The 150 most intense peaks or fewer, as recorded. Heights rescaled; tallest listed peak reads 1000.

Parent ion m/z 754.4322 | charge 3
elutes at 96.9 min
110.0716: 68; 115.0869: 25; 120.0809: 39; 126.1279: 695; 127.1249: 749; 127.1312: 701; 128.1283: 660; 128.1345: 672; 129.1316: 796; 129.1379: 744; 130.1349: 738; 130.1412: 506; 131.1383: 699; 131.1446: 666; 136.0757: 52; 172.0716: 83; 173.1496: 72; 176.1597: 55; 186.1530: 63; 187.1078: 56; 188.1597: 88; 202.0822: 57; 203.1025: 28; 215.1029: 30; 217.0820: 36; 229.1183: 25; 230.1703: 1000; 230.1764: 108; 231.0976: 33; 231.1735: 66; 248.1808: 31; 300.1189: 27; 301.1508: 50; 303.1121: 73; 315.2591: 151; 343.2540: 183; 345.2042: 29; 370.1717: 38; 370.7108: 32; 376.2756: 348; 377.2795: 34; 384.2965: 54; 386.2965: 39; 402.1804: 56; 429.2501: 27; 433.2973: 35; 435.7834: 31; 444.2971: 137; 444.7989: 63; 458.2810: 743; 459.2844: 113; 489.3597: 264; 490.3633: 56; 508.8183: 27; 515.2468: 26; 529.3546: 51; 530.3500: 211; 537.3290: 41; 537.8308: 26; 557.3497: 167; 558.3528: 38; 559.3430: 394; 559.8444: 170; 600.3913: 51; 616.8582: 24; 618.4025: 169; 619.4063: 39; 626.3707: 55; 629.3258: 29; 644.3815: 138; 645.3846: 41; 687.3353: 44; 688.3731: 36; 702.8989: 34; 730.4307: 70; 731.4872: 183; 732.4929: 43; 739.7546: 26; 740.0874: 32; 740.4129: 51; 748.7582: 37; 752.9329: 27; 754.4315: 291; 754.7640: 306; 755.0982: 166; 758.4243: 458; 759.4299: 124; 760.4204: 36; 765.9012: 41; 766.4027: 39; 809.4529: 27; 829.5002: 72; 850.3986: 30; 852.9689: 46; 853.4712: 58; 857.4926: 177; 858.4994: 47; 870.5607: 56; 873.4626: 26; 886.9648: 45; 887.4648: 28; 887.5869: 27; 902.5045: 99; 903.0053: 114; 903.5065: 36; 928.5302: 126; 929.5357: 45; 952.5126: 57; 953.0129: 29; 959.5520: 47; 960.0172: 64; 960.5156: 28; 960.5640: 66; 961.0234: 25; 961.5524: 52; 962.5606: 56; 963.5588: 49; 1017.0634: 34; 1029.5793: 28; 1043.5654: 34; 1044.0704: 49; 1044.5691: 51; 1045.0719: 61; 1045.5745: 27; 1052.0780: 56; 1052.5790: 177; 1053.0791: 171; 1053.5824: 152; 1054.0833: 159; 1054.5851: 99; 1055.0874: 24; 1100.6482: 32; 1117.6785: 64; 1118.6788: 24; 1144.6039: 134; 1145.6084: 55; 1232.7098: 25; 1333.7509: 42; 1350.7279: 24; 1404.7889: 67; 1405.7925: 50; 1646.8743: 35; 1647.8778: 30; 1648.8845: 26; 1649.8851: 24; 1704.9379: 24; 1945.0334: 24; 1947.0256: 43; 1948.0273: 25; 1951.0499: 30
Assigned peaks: 376.2756 is y1, 489.3597 is y2, 618.4025 is y3, 731.4872 is y4, 887.5869 is y5, 444.2971 is y5^2, 508.8183 is y6^2, 1117.6785 is y7, 559.3430 is y7^2, 1232.7098 is y8, 616.8582 is y8^2, 1333.7509 is y9, 1404.7889 is y10, 702.8989 is y10^2, 809.4529 is y12^2, 1704.9379 is y13, 852.9689 is y13^2, 902.5045 is y14^2, 960.0172 is y15^2, 343.2540 is b1, 458.2810 is b2, 557.3497 is b3, 644.3815 is b4, 758.4243 is b5, 857.4926 is b6, 928.5302 is b7, 1029.5793 is b8, 1144.6039 is b9, 765.9012 is b12^2, 886.9648 is b14^2, 600.3913 is y3-H2O, 870.5607 is y5-NH3, 435.7834 is y5-NH3^2, 1100.6482 is y7-NH3, 626.3707 is b4-H2O, 740.4129 is b5-H2O, 315.2591 is a1, 529.3546 is a3, 730.4307 is a5, 829.5002 is a6, 748.7582 is precursor-NH3^3, 754.4315 is precursor^3, 187.1078 is internal VS, 202.0822 is internal SN, 203.1025 is internal TE-CO, 215.1029 is internal DV, 217.0820 is internal TD, 231.0976 is internal TE, 301.1508 is internal VSN, 230.1703 is intact tag, 126.1279 is tag reporter, 127.1249 is tag reporter, 127.1312 is tag reporter, 128.1283 is tag reporter, 128.1345 is tag reporter, 129.1316 is tag reporter, 129.1379 is tag reporter, 130.1349 is tag reporter, 130.1412 is tag reporter, 131.1383 is tag reporter, 131.1446 is tag reporter, 231.1735 is intact tag 13C, 377.2795 is y1 13C, 444.7989 is y5^2 13C, 459.2844 is b2 13C, 490.3633 is y2 13C, 558.3528 is b3 13C, 559.8444 is y7^2 13C, 619.4063 is y3 13C, 645.3846 is b4 13C, 732.4929 is y4 13C, 754.7640 is precursor^3 13C, 755.0982 is precursor^3 13C2, 759.4299 is b5 13C, 766.4027 is b12^2 13C, 853.4712 is y13^2 13C, 858.4994 is b6 13C, 887.4648 is b14^2 13C, 903.0053 is y14^2 13C, 903.5065 is y14^2 13C2, 929.5357 is b7 13C, 960.5156 is y15^2 13C, 961.0234 is y15^2 13C2, 1118.6788 is y7 13C, 1145.6084 is b9 13C, 1405.7925 is y10 13C
Candidates, best first:
- (+229.16)-LDVSNVATDTERLELK(+229.16) (0.99)
Elemental formula: C92[13C]8H171N23[15N]2O33 | Calculated mass: 2260.2680 Da | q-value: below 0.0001 | Protein's organism: Homo sapiens | Measured neutral mass: 2260.275 Da

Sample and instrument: The material is from Homo sapiens. Experimental condition: run type: fraction series; material: cells; fraction: 4. Protein digestion was performed with trypsin. Mass spectrometer Q Exactive HF, fragmentation HCD.